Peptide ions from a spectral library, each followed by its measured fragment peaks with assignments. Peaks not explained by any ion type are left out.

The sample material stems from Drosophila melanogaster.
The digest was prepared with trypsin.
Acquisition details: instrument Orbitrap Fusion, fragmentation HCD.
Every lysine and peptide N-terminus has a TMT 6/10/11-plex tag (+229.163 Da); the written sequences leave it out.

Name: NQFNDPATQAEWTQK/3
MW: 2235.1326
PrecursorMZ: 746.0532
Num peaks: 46
120.081 4 immonium F
141.102 3 internal PA-CO
159.092 18 immonium W
169.097 6 internal PA
172.108 2 internal QA-CO
200.103 3 internal QA
201.087 2 internal AE
230.077 3 internal ND
230.114 9 internal TQ
230.170 27 whole tag
252.134 15 internal PAT-H2O
270.145 5 internal PAT
283.140 2 internal ATQ-H2O
284.124 3 internal DPA
288.134 3 internal WT
301.151 4 internal ATQ
311.135 2 internal QAE-H2O
329.146 3 internal QAE
344.213 9 b1
376.276 39 y1
398.203 3 internal PATQ
416.194 3 internal WTQ
444.277 4 a2
472.272 22 b2
486.324 3 y2-H2O
487.308 9 y2-NH3
504.335 35 y2
587.372 2 y3-H2O
591.346 4 a3
605.383 48 y3
619.341 14 b3
705.389 2 a4
733.384 18 b4
773.452 2 y4-H2O
791.462 27 y4
830.401 3 b5-H2O
831.383 9 b5-NH3
848.411 100 b5
902.495 3 y5-H2O
920.505 13 y5
945.464 3 b6
988.507 5 a7
991.542 9 y6
1016.501 14 b7
1099.538 6 b8-H2O
1117.549 4 b8
ID confidence: very high

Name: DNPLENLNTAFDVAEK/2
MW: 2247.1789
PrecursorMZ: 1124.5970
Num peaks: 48
183.149 5 internal PL-CO
211.144 4 internal PL
216.098 5 internal NT
230.170 100 whole tag
340.187 6 internal PLE
345.197 82 b1
376.276 77 y1
431.245 41 a2
442.214 11 b2-NH3
454.230 9 internal NPLE
459.240 99 b2
487.308 6 y2-H2O
505.319 44 y2
528.298 3 a3
556.293 46 b3
567.314 5 internal PLENL
576.356 61 y3
641.383 35 a4
652.350 5 b4-NH3
669.378 46 b4
675.425 69 y4
681.357 4 internal PLENLN
770.426 19 a5
781.392 3 b5-NH3
790.452 25 y5
798.421 61 b5
884.469 9 a6
895.436 5 b6-NH3
912.464 54 b6
937.521 25 y6
997.553 8 a7
1008.559 19 y7
1025.548 21 b7
1109.606 15 y8
1116.089 10 prec-NH3++
1116.590 16 prec-NH3++ M+1
1139.591 14 b8
1206.626 4 y9-NH3
1223.649 16 y9
1240.639 6 b9
1294.660 4 b10-NH3
1311.677 5 b10
1336.733 6 y10
1337.736 6 y10 M+1
1450.777 6 y11
1451.779 8 y11 M+1
1573.772 6 b12
1574.775 8 b12 M+1
ID confidence: very high